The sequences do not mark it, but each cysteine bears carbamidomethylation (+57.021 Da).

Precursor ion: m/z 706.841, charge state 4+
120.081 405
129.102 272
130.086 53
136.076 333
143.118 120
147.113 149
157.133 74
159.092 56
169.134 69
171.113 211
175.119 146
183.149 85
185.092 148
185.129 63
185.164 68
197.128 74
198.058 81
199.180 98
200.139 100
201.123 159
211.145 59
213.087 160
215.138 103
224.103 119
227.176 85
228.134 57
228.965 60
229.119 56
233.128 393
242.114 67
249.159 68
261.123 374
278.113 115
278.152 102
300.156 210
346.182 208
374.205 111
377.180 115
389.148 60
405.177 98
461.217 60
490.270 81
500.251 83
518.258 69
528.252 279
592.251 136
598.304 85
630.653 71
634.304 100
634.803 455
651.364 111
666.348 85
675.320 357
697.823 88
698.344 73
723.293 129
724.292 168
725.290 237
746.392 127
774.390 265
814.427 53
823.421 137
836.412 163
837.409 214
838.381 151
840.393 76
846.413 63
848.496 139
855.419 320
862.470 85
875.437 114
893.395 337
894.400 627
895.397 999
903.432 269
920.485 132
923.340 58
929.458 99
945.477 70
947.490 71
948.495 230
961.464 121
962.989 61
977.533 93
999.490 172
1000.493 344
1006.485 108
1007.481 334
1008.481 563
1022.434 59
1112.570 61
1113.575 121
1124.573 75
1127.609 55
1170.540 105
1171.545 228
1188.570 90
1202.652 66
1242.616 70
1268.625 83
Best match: RNQEFVEPDPSLSHSENFLYM(ox)IR, strong, 90%
Monoisotopic mass: 2823.3286 Da
Bonds covered: 9 of 22
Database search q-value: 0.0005
Precursor neutral mass: 2823.335 Da
Order not fixed by the main ion series: R1-E4, P10-H14, S15-L19, Y20-I22
Assigned peaks:
- 120.081: Imm-F
- 136.076: Imm-Y
- 175.119: y1
- 405.177: int(QEF)
- 528.252: b4
- 598.304: y4
- 675.320: b5
- 697.823: y11-18^2+
- 746.392: a6
- 774.390: b6
- 823.421: y14-64^2+
- 846.413: y14-18^2+
- 855.419: y14^2+
- 875.437: a7
- 903.432: b7
- 929.458: y16-64^2+
- 961.464: y16^2+
- 1000.493: b8
- 1124.573: y9-64
- 1171.545: y9-17
- 1188.570: y9

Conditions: Sample conditions: organism: Metallosphaera javensis and Candidatus Micrarchaeota ARM-1; material: whole cells; treatment: co-culture with symbiont ARM-1. Digestion of the proteins employed trypsin. Run on Orbitrap Exploris 480, fragmented with HCD.